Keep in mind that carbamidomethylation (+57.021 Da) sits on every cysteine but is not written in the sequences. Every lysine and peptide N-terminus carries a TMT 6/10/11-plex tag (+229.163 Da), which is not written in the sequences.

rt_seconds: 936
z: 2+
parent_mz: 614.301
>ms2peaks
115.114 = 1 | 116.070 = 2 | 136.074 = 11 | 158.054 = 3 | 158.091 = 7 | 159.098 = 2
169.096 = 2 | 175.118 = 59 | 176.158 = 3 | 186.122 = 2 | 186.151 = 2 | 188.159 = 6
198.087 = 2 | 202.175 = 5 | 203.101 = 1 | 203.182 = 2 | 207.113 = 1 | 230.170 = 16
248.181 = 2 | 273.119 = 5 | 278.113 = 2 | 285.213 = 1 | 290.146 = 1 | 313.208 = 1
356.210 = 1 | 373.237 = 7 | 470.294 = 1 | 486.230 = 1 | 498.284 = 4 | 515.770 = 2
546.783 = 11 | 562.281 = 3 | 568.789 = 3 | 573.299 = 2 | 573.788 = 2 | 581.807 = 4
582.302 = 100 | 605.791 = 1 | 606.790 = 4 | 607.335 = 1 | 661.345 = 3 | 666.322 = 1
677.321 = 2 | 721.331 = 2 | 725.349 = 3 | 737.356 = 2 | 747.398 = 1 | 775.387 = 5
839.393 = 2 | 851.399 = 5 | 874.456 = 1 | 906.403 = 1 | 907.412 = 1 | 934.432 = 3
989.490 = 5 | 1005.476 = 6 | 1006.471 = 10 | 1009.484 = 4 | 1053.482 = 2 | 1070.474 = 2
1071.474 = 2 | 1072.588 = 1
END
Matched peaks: 175.118 [y1] | 290.146 [y2] | 666.322 [y5] | 737.356 [y6] | 851.399 [y7] | 562.281 [b3] | 725.349 [b4] | 839.393 [b5] | 1053.482 [b7] | 158.091 [y1-NH3] | 273.119 [y2-NH3] | 486.230 [y4-NH3] | 498.284 [b3-CH4SO] | 661.345 [b4-CH4SO] | 775.387 [b5-CH4SO] | 874.456 [b6-CH4SO] | 989.490 [b7-CH4SO] | 582.302 [parent-CH4SO++] | 605.791 [parent-NH3++] | 136.074 [imm. Y] | 230.170 [intact tag]
Best match: M[Oxidation]NAYNVDR, probability 99%
PTMs: oxidation on M1
Chemical formula: C48[13C]4H83N14[15N]O17S
Calculated monoisotopic mass: 1226.5917 Da
Matched intensity: 68%
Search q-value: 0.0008
Measured neutral mass: 1226.587 Da
Order not fixed by the main ion series: none

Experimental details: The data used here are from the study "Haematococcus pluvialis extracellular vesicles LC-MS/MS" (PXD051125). The study profiles the proteins of extracellular vesicles isolated from the culture medium of the microalga Haematococcus pluvialis at three growth stages (green vegetative motile, green nonmotile, red nonmotile cyst), grown under high light and sodium acetate stress. Two biological replicates per stage were TMT-labelled, pooled, and fractionated by HPLC before LC-MS/MS. Sample conditions: organism: Haematococcus pluvialis; material: extracellular vesicles from culture medium; treatment: high light (350 µmol/m2/s) and sodium acetate (45 mM) stress; extract: exosome protein extraction kit, tryptic peptides; method: TMT labelling, HPLC fractionation, LC-MS/MS. Enzyme: trypsin.